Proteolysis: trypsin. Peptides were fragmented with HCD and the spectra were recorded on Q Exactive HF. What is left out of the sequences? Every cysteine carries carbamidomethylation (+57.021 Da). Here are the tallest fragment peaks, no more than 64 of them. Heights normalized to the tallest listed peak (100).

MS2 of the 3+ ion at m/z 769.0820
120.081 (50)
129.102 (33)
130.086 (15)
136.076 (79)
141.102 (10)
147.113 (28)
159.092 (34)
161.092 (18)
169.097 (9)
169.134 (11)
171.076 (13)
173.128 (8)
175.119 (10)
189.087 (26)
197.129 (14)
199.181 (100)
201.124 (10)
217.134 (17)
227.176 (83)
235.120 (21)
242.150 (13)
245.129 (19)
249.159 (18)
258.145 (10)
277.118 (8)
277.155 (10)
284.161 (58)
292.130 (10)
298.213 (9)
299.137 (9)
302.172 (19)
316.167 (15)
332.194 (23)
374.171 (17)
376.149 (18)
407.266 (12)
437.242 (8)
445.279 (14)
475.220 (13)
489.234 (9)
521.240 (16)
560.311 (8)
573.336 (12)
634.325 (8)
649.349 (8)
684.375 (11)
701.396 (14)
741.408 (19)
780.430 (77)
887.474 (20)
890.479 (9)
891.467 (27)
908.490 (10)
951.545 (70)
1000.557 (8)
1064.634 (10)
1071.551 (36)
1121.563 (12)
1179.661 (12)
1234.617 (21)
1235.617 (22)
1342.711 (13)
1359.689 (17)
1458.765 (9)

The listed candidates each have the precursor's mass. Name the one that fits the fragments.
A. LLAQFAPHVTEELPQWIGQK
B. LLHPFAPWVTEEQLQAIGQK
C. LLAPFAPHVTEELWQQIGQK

Option: C; peptide: LLAPFAPHVTEELWQQIGQK. b and y ions that find a matching peak: 6 for A, 4 for B and 11 for C.

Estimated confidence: confident, 99%
Annotation:
| m/z | ion |
|---|---|
| 199.181 | a2 |
| 227.176 | b2 |
| 120.081 | Imm-F |
| 1071.551 | b19-17^2 |
| 159.092 | Imm-W |
| 129.102 | y1-18 |
| 147.113 | y1 |
| 332.194 | y3 |
| 887.474 | y7 |
| 1359.689 | y11 |
| 130.086 | y1-17 |
| 316.167 | int(APF) |
| 701.396 | y6 |
| 445.279 | y4 |
| 573.336 | y5 |
| 684.375 | y6-17 |
| 258.145 | y2-17 |
| 298.213 | b3 |
| 1458.765 | y12 |
| 649.349 | int(PFAPHV) |
| 1000.557 | y8 |
Likely interfering peptide: VPYDLPLPAGLMPR, charge 2, m/z 769.92; its peaks: y1 175.119, b2 197.129, b4 475.220, y7 741.408, y9 951.545, y10 1064.634, y11 1179.661